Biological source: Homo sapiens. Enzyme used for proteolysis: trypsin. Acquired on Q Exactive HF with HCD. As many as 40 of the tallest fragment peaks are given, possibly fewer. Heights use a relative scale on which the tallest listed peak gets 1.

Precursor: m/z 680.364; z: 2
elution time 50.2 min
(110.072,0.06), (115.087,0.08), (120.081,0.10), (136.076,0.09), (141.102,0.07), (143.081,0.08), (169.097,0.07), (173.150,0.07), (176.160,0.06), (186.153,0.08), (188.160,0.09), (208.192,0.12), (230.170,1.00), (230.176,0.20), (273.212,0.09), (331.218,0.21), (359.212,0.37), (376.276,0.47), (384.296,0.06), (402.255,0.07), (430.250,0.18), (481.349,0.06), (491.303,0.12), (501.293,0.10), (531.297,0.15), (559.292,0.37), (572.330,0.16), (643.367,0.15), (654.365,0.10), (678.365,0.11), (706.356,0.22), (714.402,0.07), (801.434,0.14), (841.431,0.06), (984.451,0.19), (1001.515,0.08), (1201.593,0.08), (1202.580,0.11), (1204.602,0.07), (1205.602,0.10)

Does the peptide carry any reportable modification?
Yes. Modification(s): a TMT 6/10/11-plex tag on the N-terminus and a TMT 6/10/11-plex tag on K7.

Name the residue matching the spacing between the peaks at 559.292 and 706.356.
Gap: 147.064 | Match: phenylalanine (F) | Residue mass: 147.068

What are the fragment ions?
376.276: y1 | 491.303: y2 | 654.365: y3 | 801.434: y4 | 1001.515: y6 | 359.212: b1 | 430.250: b2 | 559.292: b3 | 706.356: b4 | 984.451: b6 | 331.218: a1 | 402.255: a2 | 531.297: a3 | 678.365: a4 | 120.081: F immonium | 136.076: Y immonium | 230.170: intact tag

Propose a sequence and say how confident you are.
  [TMT6plex]-EAEFYDK[TMT6plex], secure

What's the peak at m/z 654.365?
Ion: y3. m/z: 654.365. Corresponds to the last 3 residues (YDK), charge 1+.

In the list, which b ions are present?
b1, b2, b3, b4 and b6.

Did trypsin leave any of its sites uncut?
None.